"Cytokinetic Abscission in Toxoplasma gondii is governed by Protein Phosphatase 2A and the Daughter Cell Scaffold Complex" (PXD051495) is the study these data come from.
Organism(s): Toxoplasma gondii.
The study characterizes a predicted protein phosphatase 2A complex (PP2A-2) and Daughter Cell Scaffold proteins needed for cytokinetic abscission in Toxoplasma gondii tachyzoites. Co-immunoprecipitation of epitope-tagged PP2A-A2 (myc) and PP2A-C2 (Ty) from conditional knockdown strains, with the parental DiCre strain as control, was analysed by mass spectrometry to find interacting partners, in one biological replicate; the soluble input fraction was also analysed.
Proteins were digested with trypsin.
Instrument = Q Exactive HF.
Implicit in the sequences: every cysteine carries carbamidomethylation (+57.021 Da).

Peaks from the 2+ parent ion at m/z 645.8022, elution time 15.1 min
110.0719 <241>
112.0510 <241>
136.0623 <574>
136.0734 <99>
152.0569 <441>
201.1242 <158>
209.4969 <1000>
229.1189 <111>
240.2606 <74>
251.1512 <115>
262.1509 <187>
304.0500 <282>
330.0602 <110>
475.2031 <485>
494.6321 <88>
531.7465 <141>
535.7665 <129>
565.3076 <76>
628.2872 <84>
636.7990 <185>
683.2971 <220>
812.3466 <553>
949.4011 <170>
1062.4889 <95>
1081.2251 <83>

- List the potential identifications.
  EVLHEEYESR
Conf.: 99%

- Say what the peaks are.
  110.0719 imm H, 136.0734 imm Y, 201.1242 a2, 229.1189 b2, 251.1512 internal LH, 262.1509 y2, 475.2031 y7²⁺, 531.7465 y8²⁺, 636.7990 p-H2O²⁺, 683.2971 y5, 812.3466 y6, 949.4011 y7, 1062.4889 y8

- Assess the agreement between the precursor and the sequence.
  Calc. m/z 645.8017, error +0.8 ppm.

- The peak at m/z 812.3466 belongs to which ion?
  Identity of m/z 812.3466: y6 - the last 6 residues (EEYESR), charge 1+.

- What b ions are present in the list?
  b2.

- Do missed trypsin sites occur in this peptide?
  Zero missed sites.